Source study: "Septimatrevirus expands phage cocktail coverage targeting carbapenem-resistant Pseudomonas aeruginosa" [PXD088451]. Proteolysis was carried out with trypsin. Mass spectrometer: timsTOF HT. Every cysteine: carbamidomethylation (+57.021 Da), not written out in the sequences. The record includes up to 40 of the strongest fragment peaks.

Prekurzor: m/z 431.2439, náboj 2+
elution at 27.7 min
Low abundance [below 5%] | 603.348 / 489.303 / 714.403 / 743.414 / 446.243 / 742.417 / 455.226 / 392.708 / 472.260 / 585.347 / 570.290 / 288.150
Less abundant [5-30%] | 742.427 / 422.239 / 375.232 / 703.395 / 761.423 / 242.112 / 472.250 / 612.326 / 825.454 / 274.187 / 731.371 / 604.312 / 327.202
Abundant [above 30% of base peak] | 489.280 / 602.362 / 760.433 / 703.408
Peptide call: TGTLNTVR
Certainty: 99%
Modifications: none | Molecular formula: C35H64N12O13 | Bonds covered: 6 of 7 | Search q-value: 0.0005 | Observed mass: 860.473 Da | Order not shown by the fragments: V7-R8
Annotation: b3-H2O at 242.112; y2 at 274.187; y3 at 375.232; precursor-H2O^2 at 422.239; y4-NH3 at 472.250; y4 at 489.280; b6-H2O at 570.290; y5 at 602.362; y6 at 703.408; y7-H2O at 742.417; y7-NH3 at 743.414; y7 at 760.433